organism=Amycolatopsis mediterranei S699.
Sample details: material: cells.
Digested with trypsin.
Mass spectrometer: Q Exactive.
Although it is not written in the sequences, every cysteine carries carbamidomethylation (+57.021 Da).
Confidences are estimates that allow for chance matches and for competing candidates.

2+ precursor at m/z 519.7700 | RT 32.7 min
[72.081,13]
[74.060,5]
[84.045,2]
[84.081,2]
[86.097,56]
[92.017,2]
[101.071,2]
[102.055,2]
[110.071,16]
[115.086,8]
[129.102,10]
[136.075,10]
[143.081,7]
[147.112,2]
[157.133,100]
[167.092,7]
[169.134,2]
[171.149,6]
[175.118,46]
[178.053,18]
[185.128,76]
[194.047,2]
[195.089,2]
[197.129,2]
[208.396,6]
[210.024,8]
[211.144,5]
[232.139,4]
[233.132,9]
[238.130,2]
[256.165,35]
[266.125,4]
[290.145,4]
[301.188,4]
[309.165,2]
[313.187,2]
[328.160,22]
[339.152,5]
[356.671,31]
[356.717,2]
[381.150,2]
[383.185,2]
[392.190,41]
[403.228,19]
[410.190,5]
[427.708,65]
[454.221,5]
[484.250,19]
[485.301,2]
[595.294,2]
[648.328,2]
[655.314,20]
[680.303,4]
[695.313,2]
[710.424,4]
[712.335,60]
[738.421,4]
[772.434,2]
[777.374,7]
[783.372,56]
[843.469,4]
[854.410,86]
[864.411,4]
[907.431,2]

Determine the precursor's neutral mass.
1037.525 Da [(m/z − 1.00728) × 2].

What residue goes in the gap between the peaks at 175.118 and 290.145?
The interval measures 115.027 and matches aspartate (D), residue mass 115.027.

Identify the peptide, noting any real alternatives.
ALAAGHDLDR (0.99)

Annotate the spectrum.
157.133 [a2], 854.410 [y8], 185.128 [b2], 427.708 [y8^2+], 712.335 [y6], 86.097 [Imm-L/I], 783.372 [y7], 175.118 [y1], 392.190 [y7^2+], 256.165 [b3], 356.671 [y6^2+], 328.160 [y5^2+], 655.314 [y5], 484.250 [y9^2+], 403.228 [y3], 110.071 [Imm-H], 115.086 [int AA-CO], 143.081 [int AA], 167.092 [int GH-CO], 266.125 [int AGH], 864.411 [b9], 290.145 [y2], 383.185 [y7-H2O^2+], 195.089 [int GH], 313.187 [int LAAG], 381.150 [int AGHD], 695.313 [y6-NH3]

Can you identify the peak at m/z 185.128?
Ion: b2. m/z: 185.128. Corresponds to the first 2 residues (AL), charge 1+.

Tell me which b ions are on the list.
b2, b3 and b9.

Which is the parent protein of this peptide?
Fructose-1,6-bisphosphatase (glpX, A0A9R0UD66), residues 238 to 247.